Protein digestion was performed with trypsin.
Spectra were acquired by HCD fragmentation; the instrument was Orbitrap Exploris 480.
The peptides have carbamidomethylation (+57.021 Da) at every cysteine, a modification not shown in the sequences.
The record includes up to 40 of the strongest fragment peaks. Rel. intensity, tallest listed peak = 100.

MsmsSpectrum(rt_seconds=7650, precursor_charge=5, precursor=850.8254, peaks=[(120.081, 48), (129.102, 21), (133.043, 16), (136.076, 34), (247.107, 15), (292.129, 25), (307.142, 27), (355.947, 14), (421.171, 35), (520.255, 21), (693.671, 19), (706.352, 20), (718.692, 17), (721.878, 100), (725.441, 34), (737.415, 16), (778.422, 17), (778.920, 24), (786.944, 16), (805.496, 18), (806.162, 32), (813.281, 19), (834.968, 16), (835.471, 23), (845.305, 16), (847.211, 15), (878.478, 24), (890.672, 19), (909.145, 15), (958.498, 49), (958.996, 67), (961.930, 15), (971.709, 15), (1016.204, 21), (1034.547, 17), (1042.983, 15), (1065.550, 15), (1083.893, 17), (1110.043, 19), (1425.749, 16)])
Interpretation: QYEPFYSSFVALSTHYITTVCSLIPRNQLQSVAAACK
How sure: probable, 90%
Alternative assignments: none close
Formula: C191H293N49O57S2
Monoisotopic mass: 4249.0976 Da
Precursor mass error: -1.6 ppm
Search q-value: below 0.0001
Observed mass: 4249.091 Da
Peak labels: 120.081 immonium F, 129.102 y1-H2O, 133.043 immonium C(cam), 136.076 immonium Y, 292.129 b2, 307.142 y2, 421.171 b3, 520.255 y5, 706.352 y7, 721.878 y13++, 778.422 y14++, 778.920 y14++ isotope, 834.968 y15++, 835.471 y15++ isotope, 878.478 y16++, 958.498 y17++, 958.996 y17++ isotope, 1034.547 y28+++